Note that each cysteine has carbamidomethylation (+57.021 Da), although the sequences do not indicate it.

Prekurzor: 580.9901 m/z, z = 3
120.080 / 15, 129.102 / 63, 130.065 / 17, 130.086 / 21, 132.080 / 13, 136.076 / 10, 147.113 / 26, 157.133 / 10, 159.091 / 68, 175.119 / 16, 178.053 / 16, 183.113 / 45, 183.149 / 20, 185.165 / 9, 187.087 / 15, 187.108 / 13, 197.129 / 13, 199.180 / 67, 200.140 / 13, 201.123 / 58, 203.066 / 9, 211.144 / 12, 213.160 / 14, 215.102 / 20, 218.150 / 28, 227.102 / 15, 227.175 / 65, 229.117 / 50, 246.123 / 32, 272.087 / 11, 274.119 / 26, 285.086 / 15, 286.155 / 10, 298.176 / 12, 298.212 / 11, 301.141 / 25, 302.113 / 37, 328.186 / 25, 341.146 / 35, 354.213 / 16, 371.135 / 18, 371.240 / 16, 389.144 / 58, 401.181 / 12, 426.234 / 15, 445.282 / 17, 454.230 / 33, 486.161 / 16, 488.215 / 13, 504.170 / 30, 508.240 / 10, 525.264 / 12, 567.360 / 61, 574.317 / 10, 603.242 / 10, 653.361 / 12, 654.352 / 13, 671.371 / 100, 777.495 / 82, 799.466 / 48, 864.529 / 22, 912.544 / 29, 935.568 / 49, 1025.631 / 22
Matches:
* IDSWDVLLKPENIAK 0.99
Chemical formula: C80H129N19O24; Error: +1.5 ppm; Intensity explained: 48%; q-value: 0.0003; Neutral mass: 1739.948 Da
Peak annotations: y1-H2O at 129.10, y1-NH3 at 130.09, y1 at 147.11, imm W at 159.09, y2-H2O at 200.14, a2 at 201.12, y2 at 218.15, b2 at 229.12, int. DVL at 328.19, int. PEN at 341.15, int. DSW-H2O at 371.14, int. DSW at 389.14, int. WDV at 401.18, y4 at 445.28, int. PENI at 454.23, int. SWDV at 488.22, int. DSWD at 504.17, int. PENIA at 525.26, y5 at 574.32, y6-H2O at 653.36, y6-NH3 at 654.35, y6 at 671.37, y7 at 799.47, y8 at 912.54, y9 at 1025.63

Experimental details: Enzymatic digestion was performed using trypsin. Instrument: Q Exactive, HCD.